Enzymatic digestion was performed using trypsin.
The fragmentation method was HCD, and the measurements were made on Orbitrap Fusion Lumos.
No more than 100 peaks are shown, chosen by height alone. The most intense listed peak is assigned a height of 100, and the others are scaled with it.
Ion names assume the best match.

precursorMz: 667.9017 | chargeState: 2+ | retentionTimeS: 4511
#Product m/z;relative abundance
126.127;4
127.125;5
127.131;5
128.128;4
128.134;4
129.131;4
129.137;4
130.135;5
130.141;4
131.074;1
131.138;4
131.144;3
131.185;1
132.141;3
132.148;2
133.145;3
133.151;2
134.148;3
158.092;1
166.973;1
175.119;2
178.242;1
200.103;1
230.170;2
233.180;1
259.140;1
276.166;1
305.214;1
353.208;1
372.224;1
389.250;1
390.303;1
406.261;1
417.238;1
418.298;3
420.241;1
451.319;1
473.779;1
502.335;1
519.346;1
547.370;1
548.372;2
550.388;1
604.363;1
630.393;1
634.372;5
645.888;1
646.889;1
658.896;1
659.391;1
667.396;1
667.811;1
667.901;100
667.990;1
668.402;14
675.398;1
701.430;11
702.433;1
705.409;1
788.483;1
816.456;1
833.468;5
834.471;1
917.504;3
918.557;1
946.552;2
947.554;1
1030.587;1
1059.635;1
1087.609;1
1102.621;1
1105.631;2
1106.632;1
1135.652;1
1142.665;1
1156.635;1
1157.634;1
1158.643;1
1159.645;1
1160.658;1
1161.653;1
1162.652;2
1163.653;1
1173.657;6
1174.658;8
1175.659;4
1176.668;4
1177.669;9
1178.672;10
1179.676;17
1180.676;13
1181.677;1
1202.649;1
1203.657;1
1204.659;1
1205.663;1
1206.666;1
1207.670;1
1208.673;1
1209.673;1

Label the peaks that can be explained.
175.119 y1 +R, 276.166 y2 +T, 389.250 y3 +L, 502.335 y4 +I, 630.393 y5 +Q, 701.430 y6 +A, 816.456 y7 +D, 917.504 y8 +T, 418.298 b1 +(tmtpro)-L, 519.346 b2 +T, 634.372 b3 +D, 705.409 b4 +A, 833.468 b5 +Q, 946.552 b6 +I, 1059.635 b7 +L, 158.092 y1-17, 259.140 y2-17, 372.224 y3-17, 1142.665 b8-18, 390.303 a1, 918.557 a6, 658.896 prec-18^2+, 667.901 prec^2+, 305.214 whole tag, 126.127 reporter ion, 127.125 reporter ion, 127.131 reporter ion, 128.128 reporter ion, 128.134 reporter ion, 129.131 reporter ion, 129.137 reporter ion, 130.135 reporter ion, 130.141 reporter ion, 131.138 reporter ion, 131.144 reporter ion, 132.141 reporter ion, 132.148 reporter ion, 133.145 reporter ion, 133.151 reporter ion, 134.148 reporter ion, 659.391 prec-18^2+ 13C, 668.402 prec^2+ 13C, 702.433 y6 13C, 834.471 b5 13C, 947.554 b6 13C

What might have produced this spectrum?
(tmtpro)-LTDAQILTR (0.99)

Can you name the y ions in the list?
y1, y2, y3, y4, y5, y6, y7 and y8.

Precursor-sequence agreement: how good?
The calculated value is m/z 667.9018, and the resulting error is -0.1 ppm.